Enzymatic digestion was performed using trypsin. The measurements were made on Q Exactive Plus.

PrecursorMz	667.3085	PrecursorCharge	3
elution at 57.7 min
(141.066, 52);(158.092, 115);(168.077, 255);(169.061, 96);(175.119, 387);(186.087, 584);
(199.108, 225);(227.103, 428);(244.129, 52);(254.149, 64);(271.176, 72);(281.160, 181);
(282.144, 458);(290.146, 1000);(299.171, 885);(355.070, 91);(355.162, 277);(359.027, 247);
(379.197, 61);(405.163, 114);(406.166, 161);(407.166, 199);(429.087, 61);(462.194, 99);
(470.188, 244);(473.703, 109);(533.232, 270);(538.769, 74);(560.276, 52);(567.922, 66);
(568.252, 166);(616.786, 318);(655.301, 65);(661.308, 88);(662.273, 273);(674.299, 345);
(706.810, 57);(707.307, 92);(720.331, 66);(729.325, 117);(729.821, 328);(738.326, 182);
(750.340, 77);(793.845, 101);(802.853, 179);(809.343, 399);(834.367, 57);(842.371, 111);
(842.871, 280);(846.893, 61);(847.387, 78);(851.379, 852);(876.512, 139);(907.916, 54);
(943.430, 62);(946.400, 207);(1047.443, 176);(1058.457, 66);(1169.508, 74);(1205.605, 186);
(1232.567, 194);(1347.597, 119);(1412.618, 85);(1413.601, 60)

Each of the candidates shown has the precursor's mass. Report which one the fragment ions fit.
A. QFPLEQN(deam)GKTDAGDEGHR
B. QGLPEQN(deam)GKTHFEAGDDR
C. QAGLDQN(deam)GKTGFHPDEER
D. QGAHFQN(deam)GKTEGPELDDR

B fits best. Compare the matched b and y ions: 1 for A, 19 for B, 1 for C and 4 for D.

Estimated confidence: confident
Ions assigned:
  175.12 y(1)
  290.15 y(2)
  462.19 y(4)
  533.23 y(5)
  662.27 y(6)
  809.34 y(7)
  946.40 y(8)
  473.70 y(8)^2+
  1047.44 y(9)
  1232.57 y(11)
  616.79 y(11)^2+
  1347.60 y(12)
  674.30 y(12)^2+
  738.33 y(13)^2+
  802.85 y(14)^2+
  851.38 y(15)^2+
  567.92 y(15)^3+
  907.92 y(16)^2+
  186.09 b(2)
  299.17 b(3)
  729.33 y(13)-H2O^2+
  729.82 y(13)-NH3^2+
  793.85 y(14)-H2O^2+
  842.37 y(15)-H2O^2+
  842.87 y(15)-NH3^2+
  168.08 b(2)-H2O
  169.06 b(2)-NH3
  281.16 b(3)-H2O
  282.14 b(3)-NH3
  379.20 b(4)-NH3
  750.34 b(7)-H2O
  158.09 a(2)
  271.18 a(3)
  661.31 prec-H2O^3+
  199.11 int PE-CO
  227.10 int PE
  355.16 int PEQ
  470.19 int PEQN(deam)
  655.30 int PEQN(deam)GK